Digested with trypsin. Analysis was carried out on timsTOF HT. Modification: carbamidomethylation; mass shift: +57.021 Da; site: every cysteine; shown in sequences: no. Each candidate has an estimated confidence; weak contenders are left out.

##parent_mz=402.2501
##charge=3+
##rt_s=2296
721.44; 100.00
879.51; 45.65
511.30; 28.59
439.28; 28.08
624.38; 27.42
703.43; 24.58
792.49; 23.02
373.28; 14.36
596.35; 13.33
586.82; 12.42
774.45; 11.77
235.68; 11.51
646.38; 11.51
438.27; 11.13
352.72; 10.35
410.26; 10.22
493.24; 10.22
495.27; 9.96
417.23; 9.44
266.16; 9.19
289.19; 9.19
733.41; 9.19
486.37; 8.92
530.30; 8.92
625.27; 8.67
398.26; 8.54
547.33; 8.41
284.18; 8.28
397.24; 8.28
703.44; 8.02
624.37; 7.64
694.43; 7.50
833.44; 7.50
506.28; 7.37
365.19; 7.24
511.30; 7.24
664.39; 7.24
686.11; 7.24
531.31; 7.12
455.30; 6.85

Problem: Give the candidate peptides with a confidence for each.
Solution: LVLSAPLNIHK (99%)

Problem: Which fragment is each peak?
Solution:
m/z 511.30: y4+
m/z 624.38: y5+
m/z 721.44: y6+
m/z 792.49: y7+
m/z 879.51: y8+
m/z 266.16: y2-H2O+
m/z 438.27: PLNI internal

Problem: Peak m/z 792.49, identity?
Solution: The annotation at m/z 792.49 is y7+, which stands for the last 7 residues (APLNIHK), charge 1+.

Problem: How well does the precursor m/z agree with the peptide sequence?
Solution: Computed m/z 402.2519, giving -4.5 ppm error.

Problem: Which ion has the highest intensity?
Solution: The signal at m/z 721.44 corresponds to y6+, namely the last 6 residues (PLNIHK), charge 1+.

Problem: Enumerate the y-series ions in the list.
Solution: y4, y5, y6, y7 and y8.